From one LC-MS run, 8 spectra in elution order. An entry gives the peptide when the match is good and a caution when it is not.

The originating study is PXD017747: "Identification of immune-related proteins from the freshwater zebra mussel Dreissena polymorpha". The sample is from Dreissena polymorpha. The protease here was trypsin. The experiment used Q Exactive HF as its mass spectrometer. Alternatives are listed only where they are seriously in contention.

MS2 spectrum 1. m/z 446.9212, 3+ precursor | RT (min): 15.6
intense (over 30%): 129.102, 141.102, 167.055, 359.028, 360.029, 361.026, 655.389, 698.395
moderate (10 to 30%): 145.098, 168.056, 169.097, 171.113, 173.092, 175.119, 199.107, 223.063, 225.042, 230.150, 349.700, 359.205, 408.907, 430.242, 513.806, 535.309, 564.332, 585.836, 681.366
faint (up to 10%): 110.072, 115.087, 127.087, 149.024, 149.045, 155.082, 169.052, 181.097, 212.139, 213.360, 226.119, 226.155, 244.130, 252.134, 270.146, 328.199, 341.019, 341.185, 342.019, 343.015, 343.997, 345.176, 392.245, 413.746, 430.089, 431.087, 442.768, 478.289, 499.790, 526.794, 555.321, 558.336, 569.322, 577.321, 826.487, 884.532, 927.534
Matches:
  APTAATK(+43.01)PKAPSR | low
  APTAATKPK(+43.01)APSR | very low
These differ only in where the modification sits.
Fragment assignments (first sequence): 141.102 [a2], 169.097 [b2], 175.119 [y1], 226.119 [internal TAA-18], 244.130 [internal TAA], 252.134 [b3-18], 270.146 [b3], 328.199 [y6^2+], 341.185 [b4], 345.176 [internal TAAT], 359.205 [y3], 413.746 [y7^2+], 430.242 [y4], 499.790 [y9^2+], 526.794 [y10-17^2+], 535.309 [y10^2+], 558.336 [y5], 577.321 [y11-17^2+], 585.836 [y11^2+], 655.389 [y6], 826.487 [y7], 927.534 [y8]

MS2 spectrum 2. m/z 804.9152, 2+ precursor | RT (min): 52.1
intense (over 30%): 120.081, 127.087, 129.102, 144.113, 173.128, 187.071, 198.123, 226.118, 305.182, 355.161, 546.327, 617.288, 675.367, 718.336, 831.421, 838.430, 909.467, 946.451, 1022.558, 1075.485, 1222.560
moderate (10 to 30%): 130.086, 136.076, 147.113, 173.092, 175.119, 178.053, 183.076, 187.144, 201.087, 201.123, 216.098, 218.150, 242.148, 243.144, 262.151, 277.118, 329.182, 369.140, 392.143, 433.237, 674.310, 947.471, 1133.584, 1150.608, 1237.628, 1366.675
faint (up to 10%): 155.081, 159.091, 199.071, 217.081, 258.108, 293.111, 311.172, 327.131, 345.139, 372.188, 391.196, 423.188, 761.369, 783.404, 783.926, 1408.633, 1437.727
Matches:
  K(+43.01)AESQLAYELQSAK | high
Fragment assignments: 129.102 [y1-18], 130.086 [y1-17], 136.076 [Imm-Y], 144.113 [a1], 147.113 [y1], 201.123 [y2-17], 218.150 [y2], 226.118 [b2-17], 243.144 [b2], 305.182 [y3], 311.172 [internal SQL-18], 327.131 [internal ESQ-18], 329.182 [internal SQL], 345.139 [internal ESQ], 355.161 [b3-17], 372.188 [b3], 433.237 [y4], 546.327 [y5], 675.367 [y6], 838.430 [y7], 909.467 [y8], 1022.558 [y9], 1133.584 [y10-17], 1150.608 [y10], 1237.628 [y11], 1366.675 [y12], 1437.727 [y13]

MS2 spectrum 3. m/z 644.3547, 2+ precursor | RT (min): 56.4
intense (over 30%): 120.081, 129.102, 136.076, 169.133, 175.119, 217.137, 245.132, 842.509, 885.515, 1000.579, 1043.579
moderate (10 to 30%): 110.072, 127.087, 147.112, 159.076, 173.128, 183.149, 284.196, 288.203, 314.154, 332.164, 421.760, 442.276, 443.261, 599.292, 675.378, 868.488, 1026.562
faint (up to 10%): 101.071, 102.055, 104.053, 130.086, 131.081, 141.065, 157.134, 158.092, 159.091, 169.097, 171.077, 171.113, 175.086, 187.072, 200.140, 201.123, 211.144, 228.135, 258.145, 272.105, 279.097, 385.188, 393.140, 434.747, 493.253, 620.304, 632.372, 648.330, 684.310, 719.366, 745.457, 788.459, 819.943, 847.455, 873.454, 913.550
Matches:
  LMSAPLSK(+43.01)ELR | high
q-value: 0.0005
Fragment assignments: 102.055 [Imm-E], 104.053 [Imm-M], 158.092 [y1-17], 175.119 [y1], 217.137 [a2], 245.132 [b2], 288.203 [y2], 314.154 [b3-18], 332.164 [b3], 385.188 [b4-18], 434.747 [y7-17^2+], 443.261 [y7^2+], 675.378 [y5], 788.459 [y6], 868.488 [y7-17], 885.515 [y7], 1026.562 [y9-17], 1043.579 [y9]

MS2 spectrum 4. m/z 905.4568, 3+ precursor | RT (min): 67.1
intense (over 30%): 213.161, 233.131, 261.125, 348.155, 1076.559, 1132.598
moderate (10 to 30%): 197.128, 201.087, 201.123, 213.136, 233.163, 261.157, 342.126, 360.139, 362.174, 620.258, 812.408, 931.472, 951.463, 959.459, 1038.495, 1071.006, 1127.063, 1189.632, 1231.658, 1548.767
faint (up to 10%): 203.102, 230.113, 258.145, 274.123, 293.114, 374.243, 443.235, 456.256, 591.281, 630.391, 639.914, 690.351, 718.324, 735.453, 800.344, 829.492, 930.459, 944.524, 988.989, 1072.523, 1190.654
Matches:
  EAFIIYDSDQDGKVSTDQATQIIR at M+1 | high
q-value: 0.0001
Fragment assignments: 201.087 [b2], 348.155 [b3], 374.243 [internal FII], 443.235 [b4-18], 630.391 [y5], 829.492 [y7], 931.472 [y17^2+], 944.524 [y8], 988.989 [y18^2+], 1127.063 [y20^2+], 1132.598 [y10], 1231.658 [y11]

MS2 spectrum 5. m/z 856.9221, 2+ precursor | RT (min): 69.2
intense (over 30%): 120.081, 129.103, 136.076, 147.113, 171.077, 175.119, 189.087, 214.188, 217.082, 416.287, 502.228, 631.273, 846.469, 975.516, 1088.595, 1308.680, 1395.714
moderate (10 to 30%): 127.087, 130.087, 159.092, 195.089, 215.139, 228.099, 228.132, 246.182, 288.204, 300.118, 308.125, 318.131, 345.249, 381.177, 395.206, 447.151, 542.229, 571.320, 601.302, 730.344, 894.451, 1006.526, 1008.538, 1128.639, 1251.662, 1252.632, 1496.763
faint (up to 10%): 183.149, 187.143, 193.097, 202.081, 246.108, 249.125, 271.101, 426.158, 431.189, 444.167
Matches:
  SETSGYLED(-18.01)GYLAVVK | moderate
Fragment assignments: 129.103 [y1-18], 130.087 [y1-17], 136.076 [Imm-Y], 147.113 [y1], 189.087 [a2], 217.082 [b2], 228.099 [internal TSG-18], 246.108 [internal TSG], 246.182 [y2], 300.118 [b3-18], 308.125 [internal SGY], 318.131 [b3], 345.249 [y3], 416.287 [y4], 431.189 [internal D(-18.01)GYL], 447.151 [internal ED(-18.01)GY], 846.469 [y8], 975.516 [y9], 1088.595 [y10], 1251.662 [y11], 1308.680 [y12], 1395.714 [y13], 1496.763 [y14]

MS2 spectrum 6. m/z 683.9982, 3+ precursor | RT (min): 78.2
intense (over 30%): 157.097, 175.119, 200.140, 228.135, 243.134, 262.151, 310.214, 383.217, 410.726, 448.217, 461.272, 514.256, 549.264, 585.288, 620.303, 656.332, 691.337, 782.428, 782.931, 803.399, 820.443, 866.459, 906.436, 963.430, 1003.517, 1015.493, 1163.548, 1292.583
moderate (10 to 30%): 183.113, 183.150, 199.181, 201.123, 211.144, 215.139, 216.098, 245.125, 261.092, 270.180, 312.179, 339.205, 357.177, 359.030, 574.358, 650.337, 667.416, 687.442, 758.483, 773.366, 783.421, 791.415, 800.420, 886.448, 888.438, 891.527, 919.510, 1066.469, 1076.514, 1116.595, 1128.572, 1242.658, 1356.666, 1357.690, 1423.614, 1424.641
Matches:
  GVLNIEMESLC(+57.02)FAAMAHR at M+1 | very high
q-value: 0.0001
Fragment assignments: 157.097 [b2], 175.119 [y1], 270.180 [b3], 312.179 [y2], 357.177 [internal NIE], 383.217 [y3], 514.256 [y4], 585.288 [y5], 656.332 [y6], 803.399 [y7], 886.448 [b8], 963.430 [y8], 1076.514 [y9], 1163.548 [y10], 1292.583 [y11], 1423.614 [y12]

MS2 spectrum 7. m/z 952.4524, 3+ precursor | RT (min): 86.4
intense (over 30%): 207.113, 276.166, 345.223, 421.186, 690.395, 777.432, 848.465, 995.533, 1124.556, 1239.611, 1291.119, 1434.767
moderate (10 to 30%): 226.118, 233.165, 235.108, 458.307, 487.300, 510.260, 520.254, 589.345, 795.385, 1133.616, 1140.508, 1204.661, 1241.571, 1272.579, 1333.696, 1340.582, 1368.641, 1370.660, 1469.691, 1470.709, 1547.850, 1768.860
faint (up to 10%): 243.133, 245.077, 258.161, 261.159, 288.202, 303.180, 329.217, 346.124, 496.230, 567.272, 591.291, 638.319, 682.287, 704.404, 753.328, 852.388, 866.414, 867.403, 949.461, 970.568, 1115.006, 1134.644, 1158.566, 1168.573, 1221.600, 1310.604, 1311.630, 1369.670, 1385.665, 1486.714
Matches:
  SFWVAPNHFADLTEDEFASTMLGLR at M+1 | very high
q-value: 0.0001
Fragment assignments: 207.113 [a2], 235.108 [b2], 245.077 [internal ED], 288.202 [y2], 345.223 [y3], 346.124 [internal TED], 421.186 [b3], 458.307 [y4], 496.230 [internal PNHF], 520.254 [b4], 589.345 [y5], 591.291 [b5], 690.395 [y6], 777.432 [y7], 848.465 [y8], 949.461 [y17-18^2+], 995.533 [y9], 1221.600 [y11-18], 1239.611 [y11], 1272.579 [b11], 1368.641 [y12], 1385.665 [b12], 1469.691 [y13], 1486.714 [b13], 1768.860 [y16]

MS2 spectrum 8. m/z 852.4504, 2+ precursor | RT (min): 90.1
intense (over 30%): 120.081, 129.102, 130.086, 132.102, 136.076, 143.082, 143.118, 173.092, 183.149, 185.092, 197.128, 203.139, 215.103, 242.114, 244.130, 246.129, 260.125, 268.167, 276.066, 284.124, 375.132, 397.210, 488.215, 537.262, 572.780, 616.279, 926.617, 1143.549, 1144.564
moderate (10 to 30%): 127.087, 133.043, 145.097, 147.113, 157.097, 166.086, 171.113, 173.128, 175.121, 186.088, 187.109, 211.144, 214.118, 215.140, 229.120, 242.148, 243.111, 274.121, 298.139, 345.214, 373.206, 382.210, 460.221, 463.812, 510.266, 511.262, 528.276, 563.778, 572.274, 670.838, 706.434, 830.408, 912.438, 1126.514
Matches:
  VDC(+57.02)LQTLQNALTAAAL at M+2 | very high
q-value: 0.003
Fragment assignments: 132.102 [y1], 133.043 [Imm-C(cam)], 187.109 [a2], 203.139 [y2], 214.118 [internal AAA], 215.103 [b2], 244.130 [internal TAA], 345.214 [y4], 375.132 [b3], 460.221 [a4], 488.215 [b4], 616.279 [b5], 830.408 [b7], 1126.514 [b10-17], 1143.549 [b10]